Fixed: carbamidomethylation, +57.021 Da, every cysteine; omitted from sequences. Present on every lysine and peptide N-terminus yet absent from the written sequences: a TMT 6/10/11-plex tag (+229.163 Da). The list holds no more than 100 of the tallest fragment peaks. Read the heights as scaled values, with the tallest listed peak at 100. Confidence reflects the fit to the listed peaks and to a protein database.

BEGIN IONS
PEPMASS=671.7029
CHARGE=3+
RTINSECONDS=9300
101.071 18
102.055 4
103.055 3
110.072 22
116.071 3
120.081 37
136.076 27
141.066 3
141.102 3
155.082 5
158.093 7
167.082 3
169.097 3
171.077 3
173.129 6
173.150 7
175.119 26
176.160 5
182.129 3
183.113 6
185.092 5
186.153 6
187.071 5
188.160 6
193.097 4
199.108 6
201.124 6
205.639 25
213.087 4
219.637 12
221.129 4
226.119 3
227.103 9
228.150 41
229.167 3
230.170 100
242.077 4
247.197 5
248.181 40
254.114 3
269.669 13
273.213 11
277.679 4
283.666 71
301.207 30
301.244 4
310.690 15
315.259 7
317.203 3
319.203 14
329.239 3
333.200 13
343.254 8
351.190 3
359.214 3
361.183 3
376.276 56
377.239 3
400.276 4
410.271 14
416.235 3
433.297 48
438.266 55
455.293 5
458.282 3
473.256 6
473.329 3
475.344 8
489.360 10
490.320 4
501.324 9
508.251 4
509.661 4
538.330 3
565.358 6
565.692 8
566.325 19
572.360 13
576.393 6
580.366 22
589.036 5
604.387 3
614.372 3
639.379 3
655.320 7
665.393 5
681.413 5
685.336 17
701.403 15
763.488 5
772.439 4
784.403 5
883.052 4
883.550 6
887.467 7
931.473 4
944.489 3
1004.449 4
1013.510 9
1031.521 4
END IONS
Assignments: y1 = 376.276, y2 = 433.297, y3 = 580.366, y4 = 681.413, b1 = 343.254, b2 = 400.276, b3 = 501.324, b4 = 572.360, b5 = 701.403, b6 = 772.439, b7 = 887.467, b8 = 944.489, b9 = 1031.521, b9-H2O = 1013.510, a1 = 315.259, a3 = 473.329, immonium E = 102.055, immonium F = 120.081, whole tag = 230.170
Candidate peptides:
1. LGTAEADGSISTTFGK (99%)
Modified residues: only the fixed ones | Molecular formula: C82[13C]8H147N19[15N]2O30 | Matched intensity: 32% | Precursor neutral mass: 2012.087 Da | Residues whose order the peaks leave open: I10-T12

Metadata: The material is from Emiliania huxleyi. enzyme=trypsin. Run on Q Exactive HF, fragmented with HCD.